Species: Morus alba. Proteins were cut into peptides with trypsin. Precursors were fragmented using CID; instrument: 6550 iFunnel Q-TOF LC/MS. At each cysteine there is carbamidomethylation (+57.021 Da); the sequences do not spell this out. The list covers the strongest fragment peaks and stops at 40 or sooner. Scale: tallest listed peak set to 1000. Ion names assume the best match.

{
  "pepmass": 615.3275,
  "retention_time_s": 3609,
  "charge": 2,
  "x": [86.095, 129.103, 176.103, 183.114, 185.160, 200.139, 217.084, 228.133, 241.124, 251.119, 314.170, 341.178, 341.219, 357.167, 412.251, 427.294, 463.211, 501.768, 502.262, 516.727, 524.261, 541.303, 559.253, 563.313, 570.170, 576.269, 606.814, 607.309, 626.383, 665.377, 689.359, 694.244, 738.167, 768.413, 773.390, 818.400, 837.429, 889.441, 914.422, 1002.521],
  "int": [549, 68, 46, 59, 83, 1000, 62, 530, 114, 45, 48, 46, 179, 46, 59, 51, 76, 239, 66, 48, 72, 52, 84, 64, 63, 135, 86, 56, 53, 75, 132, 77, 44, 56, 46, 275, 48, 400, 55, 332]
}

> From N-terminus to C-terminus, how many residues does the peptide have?
Number of residues: 11.

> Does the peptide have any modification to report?
No modification to report.

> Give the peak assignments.
576.269: y5, 689.359: y6, 818.400: y7, 889.441: y8, 1002.521: y9, 501.768: y9(2+), 228.133: b2, 341.219: b3, 412.251: b4, 541.303: b5, 768.413: b7, 559.253: y5-NH3, 200.139: a2, 606.814: prec-NH3(2+), 314.170: int. LAE, 86.095: L/I immonium

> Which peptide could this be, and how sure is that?
NILAEINEASR
Confidence: 0.99
Also possible: none